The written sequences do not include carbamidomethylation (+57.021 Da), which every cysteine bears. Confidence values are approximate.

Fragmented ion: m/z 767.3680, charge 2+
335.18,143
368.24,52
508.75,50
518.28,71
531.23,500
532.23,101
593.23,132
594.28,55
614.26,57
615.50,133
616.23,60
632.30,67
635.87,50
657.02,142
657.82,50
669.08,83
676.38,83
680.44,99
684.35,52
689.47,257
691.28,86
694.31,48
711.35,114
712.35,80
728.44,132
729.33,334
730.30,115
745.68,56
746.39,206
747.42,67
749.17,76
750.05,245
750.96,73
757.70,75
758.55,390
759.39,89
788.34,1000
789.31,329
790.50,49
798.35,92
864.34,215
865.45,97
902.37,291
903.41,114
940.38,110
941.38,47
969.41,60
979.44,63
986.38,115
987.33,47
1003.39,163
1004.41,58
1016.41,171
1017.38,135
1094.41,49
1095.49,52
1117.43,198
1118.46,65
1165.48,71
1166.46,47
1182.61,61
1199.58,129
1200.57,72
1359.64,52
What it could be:
1. GVFLTNNPCPVCR - secure, 99%
PTMs: only the fixed ones | Precursor mass error: -0.9 ppm | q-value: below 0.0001 | Protein: Small ribosomal subunit protein mS40 (A0A8W8KU82) | Position in protein: 109-121 | Taxon: Magallana gigas | Measured neutral mass: 1532.721 Da
Peak identities:
m/z 335.18: y2
m/z 531.23: y4
m/z 691.28: y5
m/z 788.34: y6
m/z 902.37: y7
m/z 1016.41: y8
m/z 508.75: y8²⁺
m/z 1117.43: y9
m/z 689.47: y11²⁺
m/z 518.28: b5
m/z 632.30: b6
m/z 746.39: b7
m/z 1003.39: b9
m/z 1199.58: b11
m/z 614.26: b6-H2O
m/z 728.44: b7-H2O
m/z 729.33: b7-NH3
m/z 986.38: b9-NH3
m/z 1182.61: b11-NH3
m/z 758.55: prec-H2O²⁺
m/z 532.23: y4 M+1
m/z 730.30: b7-NH3 M+1
m/z 747.42: b7 M+1
m/z 789.31: y6 M+1
m/z 903.41: y7 M+1
m/z 987.33: b9-NH3 M+1
m/z 1004.41: b9 M+1
m/z 1017.38: y8 M+1
m/z 1118.46: y9 M+1
m/z 1200.57: b11 M+1

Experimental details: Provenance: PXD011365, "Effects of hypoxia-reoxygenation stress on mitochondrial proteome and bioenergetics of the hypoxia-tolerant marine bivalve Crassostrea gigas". The sample analysed here came from Magallana gigas. Experimental condition: material: gill mitochondria; extract: phosphoprotein-enriched mitochondrial proteins. Digestion: trypsin. The fragment scans are low resolution (about ±0.5 m/z).